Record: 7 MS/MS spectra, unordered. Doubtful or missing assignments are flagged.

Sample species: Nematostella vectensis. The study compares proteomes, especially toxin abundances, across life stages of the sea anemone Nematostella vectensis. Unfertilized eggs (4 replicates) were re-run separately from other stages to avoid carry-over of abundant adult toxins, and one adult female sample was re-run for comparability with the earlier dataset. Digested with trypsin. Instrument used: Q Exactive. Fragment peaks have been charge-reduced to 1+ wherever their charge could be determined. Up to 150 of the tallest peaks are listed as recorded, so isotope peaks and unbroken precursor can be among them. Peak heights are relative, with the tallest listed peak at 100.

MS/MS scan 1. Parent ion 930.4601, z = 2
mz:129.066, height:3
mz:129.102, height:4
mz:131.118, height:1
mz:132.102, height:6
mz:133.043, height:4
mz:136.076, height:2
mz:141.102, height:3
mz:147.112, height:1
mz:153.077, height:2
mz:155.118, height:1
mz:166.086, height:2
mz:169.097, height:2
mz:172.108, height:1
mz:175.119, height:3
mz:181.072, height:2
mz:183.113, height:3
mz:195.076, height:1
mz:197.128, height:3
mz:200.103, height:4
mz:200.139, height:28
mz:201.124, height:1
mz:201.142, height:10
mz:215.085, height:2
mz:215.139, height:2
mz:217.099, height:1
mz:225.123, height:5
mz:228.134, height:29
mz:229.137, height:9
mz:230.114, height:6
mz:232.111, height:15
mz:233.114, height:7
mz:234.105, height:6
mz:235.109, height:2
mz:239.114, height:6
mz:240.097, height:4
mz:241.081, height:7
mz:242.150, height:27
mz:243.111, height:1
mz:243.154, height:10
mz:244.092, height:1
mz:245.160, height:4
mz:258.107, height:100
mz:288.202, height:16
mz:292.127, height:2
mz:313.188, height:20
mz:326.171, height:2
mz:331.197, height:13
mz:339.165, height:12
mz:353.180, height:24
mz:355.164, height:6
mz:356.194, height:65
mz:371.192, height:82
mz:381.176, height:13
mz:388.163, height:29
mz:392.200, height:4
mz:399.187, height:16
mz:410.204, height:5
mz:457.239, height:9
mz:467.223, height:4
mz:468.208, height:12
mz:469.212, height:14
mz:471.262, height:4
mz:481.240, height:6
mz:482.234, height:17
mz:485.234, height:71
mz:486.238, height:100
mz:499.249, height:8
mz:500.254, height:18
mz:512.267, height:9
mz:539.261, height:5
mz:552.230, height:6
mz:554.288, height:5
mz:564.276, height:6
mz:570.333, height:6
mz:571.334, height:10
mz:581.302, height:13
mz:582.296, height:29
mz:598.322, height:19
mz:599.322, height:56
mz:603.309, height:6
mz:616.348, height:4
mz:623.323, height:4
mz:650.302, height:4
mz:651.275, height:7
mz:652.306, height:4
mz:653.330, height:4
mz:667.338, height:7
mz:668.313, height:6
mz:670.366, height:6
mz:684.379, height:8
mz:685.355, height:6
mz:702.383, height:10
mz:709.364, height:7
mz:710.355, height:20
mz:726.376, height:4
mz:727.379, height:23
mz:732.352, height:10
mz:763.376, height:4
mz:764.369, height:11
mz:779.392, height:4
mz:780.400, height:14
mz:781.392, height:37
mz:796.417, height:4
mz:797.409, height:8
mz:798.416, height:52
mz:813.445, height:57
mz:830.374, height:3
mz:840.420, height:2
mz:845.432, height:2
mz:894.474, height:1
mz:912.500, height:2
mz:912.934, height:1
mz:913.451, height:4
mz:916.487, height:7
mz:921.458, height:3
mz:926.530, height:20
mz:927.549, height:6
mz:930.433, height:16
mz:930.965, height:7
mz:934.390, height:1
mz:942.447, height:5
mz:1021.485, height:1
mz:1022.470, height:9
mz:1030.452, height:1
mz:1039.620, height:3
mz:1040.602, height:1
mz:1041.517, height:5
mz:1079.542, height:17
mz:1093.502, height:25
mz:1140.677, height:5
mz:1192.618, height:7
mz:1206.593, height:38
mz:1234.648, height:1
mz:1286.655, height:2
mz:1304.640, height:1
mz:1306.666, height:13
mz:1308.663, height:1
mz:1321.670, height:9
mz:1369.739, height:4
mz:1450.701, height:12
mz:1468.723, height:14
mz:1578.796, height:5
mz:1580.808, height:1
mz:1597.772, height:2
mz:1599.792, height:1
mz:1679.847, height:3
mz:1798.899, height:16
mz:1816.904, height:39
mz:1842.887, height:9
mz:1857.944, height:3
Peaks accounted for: 175.12 y1; 288.20 y2; 732.35 y6; 845.43 y7; 916.49 y8; 1079.54 y9; 1192.62 y10; 1321.67 y11; 1450.70 y12; 239.11 b2; 539.26 b4; 668.31 b5; 781.39 b6; 1304.64 y11-NH3; 392.20 b3-H2O; 650.30 b5-H2O; 651.28 b5-NH3; 763.38 b6-H2O; 764.37 b6-NH3; 499.25 b8-H2O++; 921.46 prec-H2O++; 136.08 Y immonium
Peptide matches:
1) HTK(carb)EEIYAIAEEDLR [long shot]

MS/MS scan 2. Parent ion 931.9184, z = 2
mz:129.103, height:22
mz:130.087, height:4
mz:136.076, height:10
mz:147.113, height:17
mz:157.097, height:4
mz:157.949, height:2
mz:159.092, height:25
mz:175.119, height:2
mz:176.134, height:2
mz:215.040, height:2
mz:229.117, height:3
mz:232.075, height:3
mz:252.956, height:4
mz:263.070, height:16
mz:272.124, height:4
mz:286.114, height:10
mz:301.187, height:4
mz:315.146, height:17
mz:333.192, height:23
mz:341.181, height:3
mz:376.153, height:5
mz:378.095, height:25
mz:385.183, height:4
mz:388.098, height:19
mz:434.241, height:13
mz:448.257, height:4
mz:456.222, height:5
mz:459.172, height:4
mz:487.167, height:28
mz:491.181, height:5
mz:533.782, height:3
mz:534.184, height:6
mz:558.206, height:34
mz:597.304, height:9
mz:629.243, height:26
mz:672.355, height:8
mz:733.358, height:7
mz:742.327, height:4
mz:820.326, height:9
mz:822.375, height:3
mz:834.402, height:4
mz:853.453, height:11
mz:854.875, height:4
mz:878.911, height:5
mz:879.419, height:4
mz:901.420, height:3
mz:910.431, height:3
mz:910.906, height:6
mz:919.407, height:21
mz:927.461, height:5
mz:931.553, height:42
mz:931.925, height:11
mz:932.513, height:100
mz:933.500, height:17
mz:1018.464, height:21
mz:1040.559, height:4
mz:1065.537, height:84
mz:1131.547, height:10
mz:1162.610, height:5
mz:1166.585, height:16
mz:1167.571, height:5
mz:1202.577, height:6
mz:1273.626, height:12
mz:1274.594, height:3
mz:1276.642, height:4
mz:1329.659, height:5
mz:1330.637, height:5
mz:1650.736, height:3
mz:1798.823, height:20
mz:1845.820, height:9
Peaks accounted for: 147.11 y1; 333.19 y2; 434.24 y3; 597.30 y4; 853.45 y6; 1065.54 y8; 1166.59 y9; 1329.66 y10; 157.10 b1; 272.12 b2; 534.18 b4; 130.09 y1-NH3; 129.10 a1; 341.18 int PDK; 378.10 int DM(ox)D; 136.08 Y immonium; 159.09 W immonium
Peptide matches:
1) (carb)-IDM(ox)DYTPDKQYTWK [very likely]
Formula: C83H119N19O28S
Intensity explained: 33%
Bonds covered: 10 of 13
Protein's organism: Nematostella vectensis

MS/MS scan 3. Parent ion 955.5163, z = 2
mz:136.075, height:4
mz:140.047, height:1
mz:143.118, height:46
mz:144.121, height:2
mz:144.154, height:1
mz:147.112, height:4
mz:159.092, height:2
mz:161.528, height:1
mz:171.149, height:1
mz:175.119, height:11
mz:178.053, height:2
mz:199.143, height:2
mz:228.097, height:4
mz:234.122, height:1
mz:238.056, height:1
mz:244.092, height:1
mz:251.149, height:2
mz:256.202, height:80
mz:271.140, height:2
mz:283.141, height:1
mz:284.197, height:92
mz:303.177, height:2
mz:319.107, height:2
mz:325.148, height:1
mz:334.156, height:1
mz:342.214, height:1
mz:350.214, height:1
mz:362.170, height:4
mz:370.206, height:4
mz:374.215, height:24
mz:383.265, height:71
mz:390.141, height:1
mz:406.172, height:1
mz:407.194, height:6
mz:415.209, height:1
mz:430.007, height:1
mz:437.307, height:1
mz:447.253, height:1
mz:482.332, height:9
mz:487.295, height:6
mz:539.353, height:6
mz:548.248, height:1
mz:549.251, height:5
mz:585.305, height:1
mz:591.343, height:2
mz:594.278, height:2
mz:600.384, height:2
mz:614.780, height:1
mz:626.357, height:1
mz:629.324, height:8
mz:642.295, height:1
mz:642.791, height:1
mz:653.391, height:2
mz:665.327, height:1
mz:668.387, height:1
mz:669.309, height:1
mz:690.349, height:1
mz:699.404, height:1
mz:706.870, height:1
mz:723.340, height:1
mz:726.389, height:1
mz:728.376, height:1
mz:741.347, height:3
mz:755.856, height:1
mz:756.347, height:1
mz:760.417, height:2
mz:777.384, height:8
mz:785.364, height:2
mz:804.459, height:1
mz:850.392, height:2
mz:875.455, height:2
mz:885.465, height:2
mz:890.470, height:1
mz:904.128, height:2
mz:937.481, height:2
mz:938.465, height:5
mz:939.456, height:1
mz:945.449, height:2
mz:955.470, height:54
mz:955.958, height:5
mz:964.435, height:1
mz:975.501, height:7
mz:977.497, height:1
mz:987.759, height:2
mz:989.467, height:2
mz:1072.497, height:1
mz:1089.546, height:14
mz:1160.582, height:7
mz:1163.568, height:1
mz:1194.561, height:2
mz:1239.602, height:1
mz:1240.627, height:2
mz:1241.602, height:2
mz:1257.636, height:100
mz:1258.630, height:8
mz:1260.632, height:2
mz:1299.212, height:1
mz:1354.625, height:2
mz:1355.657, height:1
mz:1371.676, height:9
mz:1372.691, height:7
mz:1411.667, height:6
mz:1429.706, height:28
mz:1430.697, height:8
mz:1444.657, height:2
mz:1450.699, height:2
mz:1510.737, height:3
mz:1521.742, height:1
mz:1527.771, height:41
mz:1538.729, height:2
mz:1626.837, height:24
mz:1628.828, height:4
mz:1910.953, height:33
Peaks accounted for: 175.12 y1; 303.18 y2; 374.22 y3; 487.30 y4; 600.38 y5; 760.42 y6; 975.50 y8; 1089.55 y9; 1160.58 y10; 1257.64 y11; 629.32 y11++; 1371.68 y12; 1527.77 y14; 1626.84 y15; 284.20 b2; 383.27 b3; 482.33 b4; 539.35 b5; 653.39 b6; 1240.63 y11-NH3; 1411.67 y13-NH3; 1510.74 y14-NH3; 804.46 b8-NH3; 143.12 a1; 256.20 a2; 171.15 int VV-CO; 199.14 int VV; 271.14 int VGN; 283.14 int NPA; 370.21 int VVGN; 144.12 a1 M+1; 1258.63 y11 M+1; 1372.69 y12 M+1
Peptide matches:
1) (cam)-ILVVGNPANTNC(cam)LIAQR [likely]

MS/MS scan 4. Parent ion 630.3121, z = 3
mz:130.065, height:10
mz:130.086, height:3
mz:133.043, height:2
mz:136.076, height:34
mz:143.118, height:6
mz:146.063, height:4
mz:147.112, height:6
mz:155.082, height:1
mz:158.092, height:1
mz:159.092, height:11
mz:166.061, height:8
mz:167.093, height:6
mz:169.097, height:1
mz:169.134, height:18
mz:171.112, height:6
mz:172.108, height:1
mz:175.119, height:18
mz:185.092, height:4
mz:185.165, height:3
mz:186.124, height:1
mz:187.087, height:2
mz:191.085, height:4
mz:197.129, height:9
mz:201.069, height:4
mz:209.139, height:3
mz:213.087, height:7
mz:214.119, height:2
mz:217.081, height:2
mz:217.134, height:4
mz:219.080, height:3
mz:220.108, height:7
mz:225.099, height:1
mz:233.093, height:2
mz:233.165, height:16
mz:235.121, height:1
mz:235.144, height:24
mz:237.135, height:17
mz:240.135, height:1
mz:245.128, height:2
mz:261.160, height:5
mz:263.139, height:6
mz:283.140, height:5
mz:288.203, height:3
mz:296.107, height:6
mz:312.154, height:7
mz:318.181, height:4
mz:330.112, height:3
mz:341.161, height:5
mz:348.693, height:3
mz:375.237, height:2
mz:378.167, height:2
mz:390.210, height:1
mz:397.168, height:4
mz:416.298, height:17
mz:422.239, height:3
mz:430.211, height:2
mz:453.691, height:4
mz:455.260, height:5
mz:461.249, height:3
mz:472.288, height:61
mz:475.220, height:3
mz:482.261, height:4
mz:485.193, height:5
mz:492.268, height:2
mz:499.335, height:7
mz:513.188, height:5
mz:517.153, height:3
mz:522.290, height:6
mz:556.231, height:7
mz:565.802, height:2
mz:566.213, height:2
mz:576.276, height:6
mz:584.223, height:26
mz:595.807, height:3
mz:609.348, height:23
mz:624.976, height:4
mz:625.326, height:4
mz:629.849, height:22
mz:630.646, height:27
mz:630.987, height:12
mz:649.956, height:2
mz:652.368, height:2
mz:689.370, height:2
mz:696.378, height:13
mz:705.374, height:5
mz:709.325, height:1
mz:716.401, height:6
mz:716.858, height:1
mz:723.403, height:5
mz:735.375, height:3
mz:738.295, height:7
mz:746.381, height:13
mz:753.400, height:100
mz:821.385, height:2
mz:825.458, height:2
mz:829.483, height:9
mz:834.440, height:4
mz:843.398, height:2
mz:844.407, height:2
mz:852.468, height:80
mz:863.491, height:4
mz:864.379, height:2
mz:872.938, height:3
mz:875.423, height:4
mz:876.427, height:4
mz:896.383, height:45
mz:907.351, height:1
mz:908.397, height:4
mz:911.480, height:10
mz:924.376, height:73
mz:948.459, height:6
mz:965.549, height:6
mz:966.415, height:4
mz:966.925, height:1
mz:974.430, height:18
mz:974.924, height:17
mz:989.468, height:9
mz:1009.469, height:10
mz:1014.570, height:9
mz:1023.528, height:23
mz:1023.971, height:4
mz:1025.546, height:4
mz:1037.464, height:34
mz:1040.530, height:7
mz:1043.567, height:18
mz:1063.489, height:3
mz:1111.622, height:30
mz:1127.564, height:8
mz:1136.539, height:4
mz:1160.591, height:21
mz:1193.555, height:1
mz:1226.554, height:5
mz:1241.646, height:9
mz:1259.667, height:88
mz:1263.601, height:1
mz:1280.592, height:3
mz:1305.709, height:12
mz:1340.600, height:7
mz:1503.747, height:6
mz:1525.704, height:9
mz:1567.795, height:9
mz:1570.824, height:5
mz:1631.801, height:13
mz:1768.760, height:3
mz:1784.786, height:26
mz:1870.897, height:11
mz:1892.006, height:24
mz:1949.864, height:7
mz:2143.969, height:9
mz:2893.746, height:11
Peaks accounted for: 175.12 y1; 288.20 y2; 375.24 y3; 472.29 y4; 609.35 y5; 696.38 y6; 348.69 y6++; 753.40 y7; 852.47 y8; 965.55 y9; 1305.71 y12; 1570.82 y14; 513.19 b4; 584.22 b5; 738.30 b7; 924.38 b8; 1037.46 b9; 1136.54 b10; 1193.56 b11; 1280.59 b12; 709.33 b13++; 158.09 y1-NH3; 455.26 y4-NH3; 566.21 b5-H2O; 453.69 b8-H2O++; 133.04 a1; 485.19 a4; 556.23 a5; 896.38 a8; 1009.47 a9; 341.16 int PGW; 159.09 W immonium
Peptide matches:
1) C(cam)GTH(cam)APGWIVGSHPSLR [likely]
2) (cam)-C(cam)GTHAPGWIVGSHPSLR [long shot]
The site of the modification is ambiguous.

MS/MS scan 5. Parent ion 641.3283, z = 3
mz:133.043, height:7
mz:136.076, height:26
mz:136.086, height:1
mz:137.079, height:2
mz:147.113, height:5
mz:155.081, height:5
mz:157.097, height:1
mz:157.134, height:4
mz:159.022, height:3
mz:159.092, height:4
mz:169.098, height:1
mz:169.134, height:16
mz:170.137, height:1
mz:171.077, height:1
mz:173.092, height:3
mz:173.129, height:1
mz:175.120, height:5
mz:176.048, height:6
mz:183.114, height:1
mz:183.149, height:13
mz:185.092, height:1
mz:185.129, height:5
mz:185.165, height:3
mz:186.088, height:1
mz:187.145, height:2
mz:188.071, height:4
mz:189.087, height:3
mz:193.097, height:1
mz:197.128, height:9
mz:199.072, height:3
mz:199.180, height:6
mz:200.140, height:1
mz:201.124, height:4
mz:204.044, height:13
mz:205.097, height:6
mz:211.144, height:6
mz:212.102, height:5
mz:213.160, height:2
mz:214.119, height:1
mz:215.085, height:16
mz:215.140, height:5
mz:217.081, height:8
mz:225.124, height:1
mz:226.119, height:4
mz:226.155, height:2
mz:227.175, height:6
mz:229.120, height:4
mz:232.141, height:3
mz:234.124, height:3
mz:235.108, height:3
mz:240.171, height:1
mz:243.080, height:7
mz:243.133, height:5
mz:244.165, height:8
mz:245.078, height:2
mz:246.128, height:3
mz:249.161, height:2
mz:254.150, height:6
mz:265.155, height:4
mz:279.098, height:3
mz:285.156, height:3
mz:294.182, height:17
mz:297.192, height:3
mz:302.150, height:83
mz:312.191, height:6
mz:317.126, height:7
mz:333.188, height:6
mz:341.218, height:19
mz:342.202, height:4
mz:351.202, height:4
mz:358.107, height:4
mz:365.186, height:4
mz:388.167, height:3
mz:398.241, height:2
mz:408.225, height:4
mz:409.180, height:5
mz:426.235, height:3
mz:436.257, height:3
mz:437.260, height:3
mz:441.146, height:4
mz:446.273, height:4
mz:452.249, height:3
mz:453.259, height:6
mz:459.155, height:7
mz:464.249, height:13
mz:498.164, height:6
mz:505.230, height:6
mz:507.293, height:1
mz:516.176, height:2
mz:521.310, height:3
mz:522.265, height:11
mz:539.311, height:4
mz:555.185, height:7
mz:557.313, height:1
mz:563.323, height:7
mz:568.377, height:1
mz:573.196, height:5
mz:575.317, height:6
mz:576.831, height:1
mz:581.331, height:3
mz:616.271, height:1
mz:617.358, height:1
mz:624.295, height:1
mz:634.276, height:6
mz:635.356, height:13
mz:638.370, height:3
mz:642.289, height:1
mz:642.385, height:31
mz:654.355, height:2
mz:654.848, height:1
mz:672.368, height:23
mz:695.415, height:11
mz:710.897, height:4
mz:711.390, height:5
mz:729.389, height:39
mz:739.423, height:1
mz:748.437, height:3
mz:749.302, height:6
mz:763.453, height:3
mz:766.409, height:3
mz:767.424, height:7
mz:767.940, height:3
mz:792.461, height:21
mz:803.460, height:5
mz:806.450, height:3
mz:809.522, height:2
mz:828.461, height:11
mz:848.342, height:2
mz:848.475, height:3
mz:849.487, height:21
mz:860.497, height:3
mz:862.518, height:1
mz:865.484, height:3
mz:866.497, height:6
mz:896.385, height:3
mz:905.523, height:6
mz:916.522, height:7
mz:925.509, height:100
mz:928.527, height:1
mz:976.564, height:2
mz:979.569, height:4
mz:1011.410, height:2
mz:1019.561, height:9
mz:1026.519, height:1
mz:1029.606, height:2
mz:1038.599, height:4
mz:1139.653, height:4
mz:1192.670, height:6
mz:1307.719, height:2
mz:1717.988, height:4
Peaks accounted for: 175.12 y1; 232.14 y2; 446.27 y4; 575.32 y5; 672.37 y6; 729.39 y7; 828.46 y8; 925.51 y9; 1038.60 y10; 1139.65 y11; 243.08 b2; 358.11 b3; 459.16 b4; 516.18 b5; 573.20 b6; 557.31 y5-H2O; 654.36 y6-H2O; 441.15 b4-H2O; 498.16 b5-H2O; 555.19 b6-H2O; 215.09 a2; 212.10 int GGP; 254.15 int PVG; 294.18 int PIT-H2O; 312.19 int PIT; 351.20 int PVGP
Peptide matches:
1) C(pyrocam)VDTGGPITIPVGPETLGR [likely]

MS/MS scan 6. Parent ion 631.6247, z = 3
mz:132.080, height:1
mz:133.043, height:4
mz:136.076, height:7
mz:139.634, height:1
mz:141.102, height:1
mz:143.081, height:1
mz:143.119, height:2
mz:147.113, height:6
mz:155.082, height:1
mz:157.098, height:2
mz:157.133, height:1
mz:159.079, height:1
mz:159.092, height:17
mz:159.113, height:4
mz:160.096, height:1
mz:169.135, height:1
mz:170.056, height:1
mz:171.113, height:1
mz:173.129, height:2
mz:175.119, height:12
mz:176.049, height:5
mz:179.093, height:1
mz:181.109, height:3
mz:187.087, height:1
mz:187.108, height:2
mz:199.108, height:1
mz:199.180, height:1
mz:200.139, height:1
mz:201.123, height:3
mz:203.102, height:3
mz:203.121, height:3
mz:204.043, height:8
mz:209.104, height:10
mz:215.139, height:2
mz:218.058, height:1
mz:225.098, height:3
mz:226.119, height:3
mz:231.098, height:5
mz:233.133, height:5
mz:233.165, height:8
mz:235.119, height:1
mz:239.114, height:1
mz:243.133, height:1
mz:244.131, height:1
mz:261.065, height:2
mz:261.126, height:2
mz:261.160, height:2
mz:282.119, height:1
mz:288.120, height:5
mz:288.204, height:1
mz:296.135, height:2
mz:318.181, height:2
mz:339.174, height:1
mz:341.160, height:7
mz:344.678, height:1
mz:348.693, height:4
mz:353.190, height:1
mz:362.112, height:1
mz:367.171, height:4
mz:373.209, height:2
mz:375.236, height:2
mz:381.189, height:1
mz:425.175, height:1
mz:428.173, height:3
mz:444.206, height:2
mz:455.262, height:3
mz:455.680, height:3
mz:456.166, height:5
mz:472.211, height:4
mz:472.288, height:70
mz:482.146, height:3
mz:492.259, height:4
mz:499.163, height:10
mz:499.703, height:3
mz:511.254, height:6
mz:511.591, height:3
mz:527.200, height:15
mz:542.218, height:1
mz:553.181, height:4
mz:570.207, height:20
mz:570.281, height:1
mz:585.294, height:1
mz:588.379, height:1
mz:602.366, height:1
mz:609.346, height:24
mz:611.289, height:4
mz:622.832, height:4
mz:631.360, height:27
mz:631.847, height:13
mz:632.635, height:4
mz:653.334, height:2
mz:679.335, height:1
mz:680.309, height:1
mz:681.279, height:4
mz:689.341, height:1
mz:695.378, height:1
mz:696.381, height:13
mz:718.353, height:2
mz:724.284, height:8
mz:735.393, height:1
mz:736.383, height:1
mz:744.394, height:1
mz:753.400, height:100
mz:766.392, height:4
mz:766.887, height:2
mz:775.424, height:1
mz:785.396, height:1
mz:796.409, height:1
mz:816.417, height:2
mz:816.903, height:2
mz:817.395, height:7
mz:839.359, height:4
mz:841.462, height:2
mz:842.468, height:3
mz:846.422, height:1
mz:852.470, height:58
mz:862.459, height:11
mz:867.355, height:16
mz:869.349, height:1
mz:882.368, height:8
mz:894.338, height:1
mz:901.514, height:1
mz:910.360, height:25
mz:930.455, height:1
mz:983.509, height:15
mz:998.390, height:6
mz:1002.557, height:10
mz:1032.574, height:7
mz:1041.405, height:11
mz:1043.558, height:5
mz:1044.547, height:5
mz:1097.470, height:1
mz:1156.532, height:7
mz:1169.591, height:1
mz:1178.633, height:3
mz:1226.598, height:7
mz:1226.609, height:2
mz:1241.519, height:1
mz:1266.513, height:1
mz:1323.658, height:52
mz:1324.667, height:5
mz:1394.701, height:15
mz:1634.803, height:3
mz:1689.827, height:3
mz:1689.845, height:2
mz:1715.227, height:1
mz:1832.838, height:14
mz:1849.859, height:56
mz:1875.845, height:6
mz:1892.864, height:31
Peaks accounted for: 175.12 y1; 288.20 y2; 375.24 y3; 472.29 y4; 609.35 y5; 696.38 y6; 348.69 y6++; 753.40 y7; 852.47 y8; 983.51 y9; 492.26 y9++; 1169.59 y10; 585.29 y10++; 1226.61 y11; 1323.66 y12; 1394.70 y13; 766.39 y14++; 511.25 y14+++; 816.90 y15++; 1689.83 y16; 204.04 b1; 261.07 b2; 362.11 b3; 499.16 b4; 570.21 b5; 724.28 b7; 910.36 b8; 455.68 b8++; 1041.41 b9; 455.26 y4-NH3; 735.39 y7-H2O; 736.38 y7-NH3; 653.33 y12-H2O++; 689.34 y13-NH3++; 1266.51 b12-H2O; 176.05 a1; 882.37 a8; 1892.86 prec; 155.08 int PG; 157.10 int VG; 173.13 int SL-CO; 181.11 int HA-CO; 201.12 int SL; 209.10 int HA; 225.10 int SH; 226.12 int APG; 235.12 int HP; 239.11 int TH; 244.13 int VGS; 282.12 int GSH; 296.14 int GTH; 341.16 int PGW; 367.17 int GTHA; 381.19 int VGSH; 133.04 C(cam) immonium; 159.09 W immonium; 160.10 W immonium M+1; 511.59 y14+++ M+1; 766.89 y14++ M+1; 1324.67 y12 M+1
Peptide matches:
1) (carb)-C(cam)GTHAPGWMVGSHPSLR [very likely]
Formula: C80H121N27O23S2
Intensity explained: 62%
Bonds covered: 16 of 16

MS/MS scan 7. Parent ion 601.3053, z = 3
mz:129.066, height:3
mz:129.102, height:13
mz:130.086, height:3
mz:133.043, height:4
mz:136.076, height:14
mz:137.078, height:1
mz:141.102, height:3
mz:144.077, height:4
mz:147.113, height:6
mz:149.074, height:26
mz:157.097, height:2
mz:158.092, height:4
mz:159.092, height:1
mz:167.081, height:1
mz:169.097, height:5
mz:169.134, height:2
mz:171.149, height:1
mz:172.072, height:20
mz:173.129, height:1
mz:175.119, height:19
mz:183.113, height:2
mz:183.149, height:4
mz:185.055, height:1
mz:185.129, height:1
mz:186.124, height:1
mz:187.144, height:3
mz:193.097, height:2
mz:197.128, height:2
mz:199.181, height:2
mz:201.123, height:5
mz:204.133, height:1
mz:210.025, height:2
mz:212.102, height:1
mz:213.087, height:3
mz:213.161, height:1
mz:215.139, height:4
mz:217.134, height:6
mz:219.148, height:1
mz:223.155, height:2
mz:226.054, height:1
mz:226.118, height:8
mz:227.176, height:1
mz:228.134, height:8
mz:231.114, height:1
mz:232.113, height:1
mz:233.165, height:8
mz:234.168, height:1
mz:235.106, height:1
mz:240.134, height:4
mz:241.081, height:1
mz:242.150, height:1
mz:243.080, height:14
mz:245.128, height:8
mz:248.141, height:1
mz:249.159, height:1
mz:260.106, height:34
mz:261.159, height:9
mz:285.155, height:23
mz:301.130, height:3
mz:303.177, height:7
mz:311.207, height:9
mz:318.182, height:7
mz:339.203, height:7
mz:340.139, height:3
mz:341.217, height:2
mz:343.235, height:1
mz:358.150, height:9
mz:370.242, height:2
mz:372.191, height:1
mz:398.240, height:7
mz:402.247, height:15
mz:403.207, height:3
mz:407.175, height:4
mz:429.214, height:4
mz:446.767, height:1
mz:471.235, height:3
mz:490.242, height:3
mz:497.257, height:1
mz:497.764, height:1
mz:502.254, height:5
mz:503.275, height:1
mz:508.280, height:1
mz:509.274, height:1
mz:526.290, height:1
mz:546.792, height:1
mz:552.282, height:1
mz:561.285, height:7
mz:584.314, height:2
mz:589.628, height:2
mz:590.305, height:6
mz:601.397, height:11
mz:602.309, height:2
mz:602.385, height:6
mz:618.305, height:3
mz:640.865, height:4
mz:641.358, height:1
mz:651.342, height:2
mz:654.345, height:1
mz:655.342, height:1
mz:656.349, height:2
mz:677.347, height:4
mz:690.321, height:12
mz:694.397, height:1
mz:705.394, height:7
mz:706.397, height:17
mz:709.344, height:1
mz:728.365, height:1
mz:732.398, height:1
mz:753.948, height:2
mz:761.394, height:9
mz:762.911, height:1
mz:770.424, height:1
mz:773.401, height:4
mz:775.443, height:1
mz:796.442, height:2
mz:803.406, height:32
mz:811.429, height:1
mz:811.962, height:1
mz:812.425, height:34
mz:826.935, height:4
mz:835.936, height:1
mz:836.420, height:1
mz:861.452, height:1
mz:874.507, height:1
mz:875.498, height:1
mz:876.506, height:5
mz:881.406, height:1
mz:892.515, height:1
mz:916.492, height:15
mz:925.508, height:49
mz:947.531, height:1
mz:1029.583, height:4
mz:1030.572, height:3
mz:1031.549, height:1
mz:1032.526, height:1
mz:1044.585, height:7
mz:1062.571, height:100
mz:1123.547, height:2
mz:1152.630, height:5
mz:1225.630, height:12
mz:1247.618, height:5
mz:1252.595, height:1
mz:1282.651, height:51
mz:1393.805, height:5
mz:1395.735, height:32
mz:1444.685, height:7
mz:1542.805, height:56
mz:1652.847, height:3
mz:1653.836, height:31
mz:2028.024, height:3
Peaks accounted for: 175.12 y1; 303.18 y3; 402.25 y4; 812.43 y8; 925.51 y9; 1062.57 y10; 1225.63 y11; 1282.65 y12; 1395.74 y13; 1542.81 y14; 835.94 y15++; 260.11 b2; 407.18 b3; 158.09 y1-NH3; 584.31 y6-H2O; 1652.85 y15-H2O; 1653.84 y15-NH3; 826.94 y15-H2O++; 243.08 b2-NH3; 232.11 a2; 129.07 int GA; 129.10 int VG-CO; 157.10 int VG; 185.13 int IA; 228.13 int VGA; 233.17 int FL-CO; 261.16 int FL; 301.13 int YH; 318.18 int FLG; 358.15 int GYH; 471.24 int LGYH; 136.08 Y immonium; 137.08 Y immonium M+1; 234.17 int FL-CO M+1
Peptide matches:
1) MQFLGYHLN(-nh3)IAEVGAR [likely]